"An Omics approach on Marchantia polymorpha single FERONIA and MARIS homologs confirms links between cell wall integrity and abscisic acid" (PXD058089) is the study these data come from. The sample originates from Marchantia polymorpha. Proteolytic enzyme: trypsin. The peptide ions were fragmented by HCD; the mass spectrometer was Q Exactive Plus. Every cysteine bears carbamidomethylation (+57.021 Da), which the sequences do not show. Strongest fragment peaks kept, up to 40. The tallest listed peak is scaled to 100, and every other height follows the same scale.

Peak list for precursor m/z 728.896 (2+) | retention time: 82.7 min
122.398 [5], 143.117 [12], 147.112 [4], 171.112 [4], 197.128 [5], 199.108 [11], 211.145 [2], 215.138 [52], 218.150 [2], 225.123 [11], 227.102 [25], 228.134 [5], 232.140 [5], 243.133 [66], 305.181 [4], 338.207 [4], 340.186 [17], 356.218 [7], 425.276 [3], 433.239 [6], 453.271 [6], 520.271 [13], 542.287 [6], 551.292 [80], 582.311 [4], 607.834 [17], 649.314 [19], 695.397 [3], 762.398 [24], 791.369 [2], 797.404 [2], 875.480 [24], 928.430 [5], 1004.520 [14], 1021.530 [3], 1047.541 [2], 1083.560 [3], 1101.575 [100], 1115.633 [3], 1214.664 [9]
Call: EILPELLESGASAK - secure
PTMs: none; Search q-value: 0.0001; From protein: Glutamyl-tRNA(Gln) amidotransferase subunit B, chloroplastic/mitochondrial (GATB, A0A176WMY5); Location: 500-513
What each peak is:
122.398 [5] "?", 143.117 [12] "?", 147.112 [4] "y1", 171.112 [4] "?", 197.128 [5] "?", 199.108 [11] "internal PE-CO", 211.145 [2] "internal LP", 215.138 [52] "a2", 218.150 [2] "y2", 225.123 [11] "b2-H2O", 227.102 [25] "internal PE", 228.134 [5] "?", 232.140 [5] "?", 243.133 [66] "b2", 305.181 [4] "y3", 338.207 [4] "b3-H2O", 340.186 [17] "internal LPE", 356.218 [7] "b3", 425.276 [3] "a4", 433.239 [6] "y5", 453.271 [6] "b4", 520.271 [13] "y6", 542.287 [6] "y11-H2O(2+)", 551.292 [80] "y11(2+)", 582.311 [4] "b5", 607.834 [17] "y12(2+)", 649.314 [19] "y7", 695.397 [3] "b6", 762.398 [24] "y8", 791.369 [2] "?", 797.404 [2] "?", 875.480 [24] "y9", 928.430 [5] "?", 1004.520 [14] "y10", 1021.530 [3] "?", 1047.541 [2] "?", 1083.560 [3] "y11-H2O", 1101.575 [100] "y11", 1115.633 [3] "?", 1214.664 [9] "y12"